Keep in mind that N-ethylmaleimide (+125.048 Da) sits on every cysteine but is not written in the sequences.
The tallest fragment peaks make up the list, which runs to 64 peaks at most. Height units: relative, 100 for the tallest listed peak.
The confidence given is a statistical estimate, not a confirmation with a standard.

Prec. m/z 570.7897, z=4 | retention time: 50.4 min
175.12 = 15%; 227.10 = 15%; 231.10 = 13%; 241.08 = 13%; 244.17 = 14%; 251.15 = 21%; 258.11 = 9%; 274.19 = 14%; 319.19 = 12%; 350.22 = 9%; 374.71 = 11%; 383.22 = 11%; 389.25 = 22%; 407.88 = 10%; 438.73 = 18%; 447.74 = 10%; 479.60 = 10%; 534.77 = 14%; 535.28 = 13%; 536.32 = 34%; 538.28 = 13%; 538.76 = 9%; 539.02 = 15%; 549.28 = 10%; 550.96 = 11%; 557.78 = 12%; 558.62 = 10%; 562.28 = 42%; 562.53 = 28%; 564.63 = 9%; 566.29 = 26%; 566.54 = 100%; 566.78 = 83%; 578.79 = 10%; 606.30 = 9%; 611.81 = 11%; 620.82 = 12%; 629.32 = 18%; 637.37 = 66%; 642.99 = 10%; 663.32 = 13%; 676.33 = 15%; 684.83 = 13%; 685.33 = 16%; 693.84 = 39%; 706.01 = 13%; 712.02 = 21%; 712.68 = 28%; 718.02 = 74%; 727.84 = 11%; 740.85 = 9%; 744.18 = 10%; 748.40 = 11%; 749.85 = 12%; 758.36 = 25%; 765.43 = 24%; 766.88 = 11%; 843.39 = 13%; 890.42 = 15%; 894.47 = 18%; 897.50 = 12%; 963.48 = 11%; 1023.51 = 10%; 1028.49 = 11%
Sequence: KPEIKTEENSTEEQTFNKK
Confidence: 99%
Alternative assignments: none
Mods: none
Theoretical neutral mass: 2279.1281 Da
Mass error: +0.7 ppm
Intensity explained: 65%
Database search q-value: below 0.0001
Order taken from the database: P2-E3, I4-E7, N17-K18
What each peak is:
- internal PE, 227.10
- internal TE, 231.10
- internal EQ, 258.11
- y(5)++, 319.19
- y(6)-NH3++, 374.71
- y(6)++, 383.22
- y(3), 389.25
- y(7)-H2O++, 438.73
- y(7)++, 447.74
- b(9)++, 535.28
- y(4), 536.32
- y(18)++++, 538.76
- y(18)++++ isotope, 539.02
- prec-H2O++++, 566.29
- prec-NH3++++, 566.54
- prec-NH3++++ isotope, 566.78
- b(10)++, 578.79
- y(10)++, 606.30
- b(11)++, 629.32
- y(5), 637.37
- y(11)++, 663.32
- b(12)-H2O++, 684.83
- b(12)-NH3++, 685.33
- b(12)++, 693.84
- b(18)+++, 712.02
- y(18)+++, 718.02
- y(12)++, 727.84
- y(6)-NH3, 748.40
- b(13)-NH3++, 749.85
- b(13)++, 758.36
- y(6), 765.43
- y(7), 894.47
- y(16)++, 963.48
- y(8), 1023.51

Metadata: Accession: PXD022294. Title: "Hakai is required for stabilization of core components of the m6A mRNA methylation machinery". The sample was taken from Drosophila melanogaster. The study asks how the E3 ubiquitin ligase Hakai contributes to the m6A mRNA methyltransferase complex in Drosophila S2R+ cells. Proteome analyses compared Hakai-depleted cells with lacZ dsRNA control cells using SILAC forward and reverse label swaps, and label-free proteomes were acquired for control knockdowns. Proteins were proteolysed with trypsin. MS2 spectra: HCD, acquired on Q Exactive Plus.